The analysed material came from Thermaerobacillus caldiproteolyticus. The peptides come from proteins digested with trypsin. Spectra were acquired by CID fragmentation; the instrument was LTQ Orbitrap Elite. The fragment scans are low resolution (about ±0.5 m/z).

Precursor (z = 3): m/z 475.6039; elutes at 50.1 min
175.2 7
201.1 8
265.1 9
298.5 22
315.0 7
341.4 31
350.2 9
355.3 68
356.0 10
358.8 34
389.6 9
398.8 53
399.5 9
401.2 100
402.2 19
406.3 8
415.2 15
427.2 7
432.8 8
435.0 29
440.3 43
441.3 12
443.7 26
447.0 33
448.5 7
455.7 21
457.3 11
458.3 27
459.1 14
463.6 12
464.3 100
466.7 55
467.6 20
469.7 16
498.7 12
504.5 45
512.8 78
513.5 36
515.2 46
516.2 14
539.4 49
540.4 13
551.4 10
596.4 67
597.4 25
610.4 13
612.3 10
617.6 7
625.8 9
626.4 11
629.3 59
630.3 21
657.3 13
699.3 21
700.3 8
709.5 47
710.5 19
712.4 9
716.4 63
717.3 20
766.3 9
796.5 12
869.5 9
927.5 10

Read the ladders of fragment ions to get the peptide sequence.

For the precursor at m/z 475.6039 in charge state 3+, the neutral mass is 1423.790 Da.

Take water plus a proton (19.018) as the start and read the y series from the C-terminus:
y1 175.2: +156.2 = R
y3 401.2: +226.0 = a mass that would fit E + P, or L/I + L/I
y4 515.2: +114.0 = N
y5 629.3: +114.1 = N
y6 716.4: +87.1 = S
Between the last y ion and the whole peptide (MH+): 708.4 = an unassigned stretch

b ladder (N-terminus first), start = proton (1.007):
b? 341.4: +340.4 = an unassigned stretch
b? 440.3: +98.9 = V
b? 539.4: +99.1 = V
b? 596.4: +57.0 = G
b? 709.5: +113.1 = L/I
b? 796.5: +87.0 = S

These singly charged ions give only part of the sequence: [gap 340.4]VVGLSNN[gap 226.0]R. I and L are not distinguished.

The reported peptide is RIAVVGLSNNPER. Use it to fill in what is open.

RIA weighs 340.222, for the gap of 340.4.
PE weighs 226.095, for the gap of 226.0.
The peptide's calculated mass is 1423.790 Da.

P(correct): 99%
Annotation:
175.2,y1
401.2,y3
515.2,y4
629.3,y5
315.0,y5(2+)
716.4,y6
358.8,y6(2+)
415.2,y7(2+)
443.7,y8(2+)
341.4,b3
440.3,b4
539.4,b5
596.4,b6
709.5,b7
355.3,b7(2+)
796.5,b8
398.8,b8(2+)
455.7,b9(2+)
512.8,b10(2+)
612.3,y5-17
699.3,y6-17
406.3,y7-18(2+)
869.5,y8-17
447.0,b9-18(2+)
625.8,b12(2+) or y12-18(2+)
469.7,precursor-18(3+)
402.2,y3 iso1
441.3,b4 iso1
516.2,y4 iso1
540.4,b5 iso1
597.4,b6 iso1
630.3,y5 iso1
700.3,y6-17 iso1
710.5,b7 iso1
717.3,y6 iso1